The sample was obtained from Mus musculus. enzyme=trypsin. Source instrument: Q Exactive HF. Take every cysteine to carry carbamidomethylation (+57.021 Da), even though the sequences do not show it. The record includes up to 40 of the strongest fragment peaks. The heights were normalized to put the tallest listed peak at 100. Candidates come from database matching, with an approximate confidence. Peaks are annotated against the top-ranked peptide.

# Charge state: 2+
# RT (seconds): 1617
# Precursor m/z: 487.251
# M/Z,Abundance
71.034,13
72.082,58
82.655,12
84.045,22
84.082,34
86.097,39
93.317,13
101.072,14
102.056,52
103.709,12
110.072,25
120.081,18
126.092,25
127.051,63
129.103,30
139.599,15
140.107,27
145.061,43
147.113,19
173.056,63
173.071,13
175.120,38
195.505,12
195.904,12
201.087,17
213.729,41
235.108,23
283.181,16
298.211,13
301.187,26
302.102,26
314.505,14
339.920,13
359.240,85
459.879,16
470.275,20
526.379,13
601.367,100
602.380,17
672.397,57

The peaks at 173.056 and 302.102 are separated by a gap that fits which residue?
The interval measures 129.046 and matches glutamate (E), residue mass 129.043.

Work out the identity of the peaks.
175.120 y1 | 359.240 y2 | 601.367 y4 | 301.187 y4²⁺ | 672.397 y5 | 173.056 b2 | 302.102 b3 | 470.275 y3-H2O | 145.061 a2 | 201.087 int EA | 84.045 imm. E-H2O | 86.097 imm. L/I | 102.056 imm. E

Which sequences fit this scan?
GDEALEK(prop)R - very likely

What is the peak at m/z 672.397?
That's y5 at m/z 672.397, in other words the last 5 residues (ALEKR), charge 1+.